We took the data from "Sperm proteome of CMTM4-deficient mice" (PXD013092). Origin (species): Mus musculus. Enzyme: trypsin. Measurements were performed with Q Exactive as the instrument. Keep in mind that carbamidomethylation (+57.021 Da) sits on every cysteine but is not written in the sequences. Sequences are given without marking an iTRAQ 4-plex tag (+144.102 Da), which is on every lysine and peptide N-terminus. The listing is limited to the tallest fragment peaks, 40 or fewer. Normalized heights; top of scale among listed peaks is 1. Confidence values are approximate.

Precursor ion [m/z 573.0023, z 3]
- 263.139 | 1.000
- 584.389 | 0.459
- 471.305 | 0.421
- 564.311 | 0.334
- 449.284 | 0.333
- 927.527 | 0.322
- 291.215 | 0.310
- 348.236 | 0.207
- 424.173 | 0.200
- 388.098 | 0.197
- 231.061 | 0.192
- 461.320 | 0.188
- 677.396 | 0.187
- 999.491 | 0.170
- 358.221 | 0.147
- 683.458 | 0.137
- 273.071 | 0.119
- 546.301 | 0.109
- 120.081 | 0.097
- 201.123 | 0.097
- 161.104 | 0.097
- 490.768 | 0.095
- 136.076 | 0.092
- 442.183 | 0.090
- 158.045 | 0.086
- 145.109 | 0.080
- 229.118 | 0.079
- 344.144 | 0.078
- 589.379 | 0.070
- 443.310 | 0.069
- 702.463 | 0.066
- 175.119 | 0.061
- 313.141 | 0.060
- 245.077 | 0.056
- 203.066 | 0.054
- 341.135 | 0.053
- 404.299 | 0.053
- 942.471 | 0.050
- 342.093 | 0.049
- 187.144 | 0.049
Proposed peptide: NVLIVEDIIDTGK
Confidence: 99%
Modifications: only the fixed ones; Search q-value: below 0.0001; From protein: Hypoxanthine-guanine phosphoribosyltransferase (Hprt1, P00493); Position in protein: 129-141; Taxon: Mus musculus; Observed mass: 1715.985 Da; Stretches of unproven order: N1-V2, E6-D7
Fragment matches: y1 at 291.215, y2 at 348.236, y3 at 449.284, y4 at 564.311, y5 at 677.396, b2 at 358.221, b3 at 471.305, b4 at 584.389, b5 at 683.458, b7 at 927.527, y4-H2O at 546.301, a3 at 443.310, int. VE-CO at 201.123, int. VE at 229.118, int. ED at 245.077, int. VED at 344.144, intact tag at 145.109